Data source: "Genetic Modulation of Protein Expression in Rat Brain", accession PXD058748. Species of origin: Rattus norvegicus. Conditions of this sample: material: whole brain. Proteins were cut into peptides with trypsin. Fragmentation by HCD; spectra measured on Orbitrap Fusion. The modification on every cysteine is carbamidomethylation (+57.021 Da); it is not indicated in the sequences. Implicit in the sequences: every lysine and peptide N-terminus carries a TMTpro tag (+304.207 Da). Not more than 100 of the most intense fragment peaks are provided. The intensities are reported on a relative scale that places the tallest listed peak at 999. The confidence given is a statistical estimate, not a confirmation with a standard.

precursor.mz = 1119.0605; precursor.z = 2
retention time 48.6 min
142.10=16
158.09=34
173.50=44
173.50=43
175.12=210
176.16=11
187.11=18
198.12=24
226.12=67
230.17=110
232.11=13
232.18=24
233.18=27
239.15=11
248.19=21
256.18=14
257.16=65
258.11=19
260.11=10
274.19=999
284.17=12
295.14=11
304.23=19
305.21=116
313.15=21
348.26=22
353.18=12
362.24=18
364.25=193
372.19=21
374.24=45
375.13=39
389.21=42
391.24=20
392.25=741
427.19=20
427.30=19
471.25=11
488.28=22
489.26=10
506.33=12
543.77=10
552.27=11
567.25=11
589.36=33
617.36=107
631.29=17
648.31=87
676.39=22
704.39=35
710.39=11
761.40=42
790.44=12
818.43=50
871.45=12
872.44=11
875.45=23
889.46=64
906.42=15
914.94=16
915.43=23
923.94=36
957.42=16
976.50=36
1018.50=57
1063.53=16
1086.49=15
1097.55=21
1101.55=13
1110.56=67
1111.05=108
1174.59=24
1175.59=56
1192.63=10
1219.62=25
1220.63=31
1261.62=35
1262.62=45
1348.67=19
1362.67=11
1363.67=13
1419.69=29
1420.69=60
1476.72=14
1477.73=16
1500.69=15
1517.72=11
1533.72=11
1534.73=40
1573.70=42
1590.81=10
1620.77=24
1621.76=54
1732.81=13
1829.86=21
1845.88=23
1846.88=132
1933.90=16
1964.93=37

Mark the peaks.
158.09 y1-17, 175.12 y1, 198.12 PQ-28 internal, 226.12 PQ internal, 232.11 CV-28 internal, 256.18 y2-18, 257.16 y2-17, 258.11 EQ internal, 260.11 CV internal, 274.19 y2, 295.14 PQS-18 internal, 305.21 whole tag, 313.15 PQS internal, 364.25 a1, 372.19 y3-17, 375.13 CVD internal, 389.21 y3, 392.25 b1, 427.19 PQSN internal, 471.25 y4-17, 488.28 y4, 589.36 a3, 617.36 b3, 631.29 y5-17, 648.31 y5, 676.39 a4, 704.39 b4, 761.40 y6, 790.44 a5, 818.43 b5, 871.45 y7-18, 872.44 y7-17, 875.45 b6, 889.46 y7, 976.50 b7, 1018.50 y8, 1063.53 b8, 1110.56 p-17^2, 1111.05 p-17^2+i, 1174.59 y10, 1219.62 b10, 1220.63 b10+i, 1261.62 y11, 1262.62 y11+i, 1348.67 b11, 1362.67 y12, 1363.67 y12+i, 1419.69 y13, 1476.72 b12, 1477.73 b12+i, 1533.72 y14, 1620.77 y15, 1732.81 b14-17, 1845.88 y17

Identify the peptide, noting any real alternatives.
SPQSNGTSGVEQICVDVR, confident, 99%

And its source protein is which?
Neuronal membrane glycoprotein M6-b (Gpm6b, Q9JJK1), residues 173 to 190.

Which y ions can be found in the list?
y1, y2, y3, y4, y5, y6, y7, y8, y10, y11, y12, y13, y14, y15 and y17.